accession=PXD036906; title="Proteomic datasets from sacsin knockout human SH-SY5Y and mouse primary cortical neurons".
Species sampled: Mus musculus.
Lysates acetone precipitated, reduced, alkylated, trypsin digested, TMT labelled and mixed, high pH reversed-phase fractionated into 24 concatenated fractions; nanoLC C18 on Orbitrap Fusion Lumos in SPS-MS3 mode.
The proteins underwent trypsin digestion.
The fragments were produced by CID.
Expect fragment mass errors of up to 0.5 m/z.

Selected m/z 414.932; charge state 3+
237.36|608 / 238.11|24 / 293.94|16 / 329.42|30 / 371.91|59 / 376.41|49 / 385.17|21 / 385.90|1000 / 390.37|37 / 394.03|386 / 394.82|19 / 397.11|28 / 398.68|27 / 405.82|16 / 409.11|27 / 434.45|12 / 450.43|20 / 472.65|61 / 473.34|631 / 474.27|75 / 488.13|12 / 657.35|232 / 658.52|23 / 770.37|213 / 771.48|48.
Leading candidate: (+229.16)-IAENLPK(+229.16) [good]
Mods: a TMT 6/10/11-plex tag on the N-terminus and a TMT 6/10/11-plex tag on K7 | Chemical formula: C51[13C]8H101N11[15N]2O15 | Calculated monoisotopic mass: 1241.7749 Da | Matched intensity: 80% | Cleavages seen: 3 of 6 | Protein match: Zinc finger RNA-binding protein (Zfr, O88532) | Residues: 824-830 | Species: Mus musculus | Measured neutral mass: 1241.774 Da | Residues whose order the peaks leave open: I1-N4
What each peak is:
237.36 y2++
329.42 b4++
376.41 y1
385.90 b5++
409.11 precursor-H2O+++
473.34 y2
474.27 y2 13C
657.35 b4
658.52 b4 13C
770.37 b5
771.48 b5 13C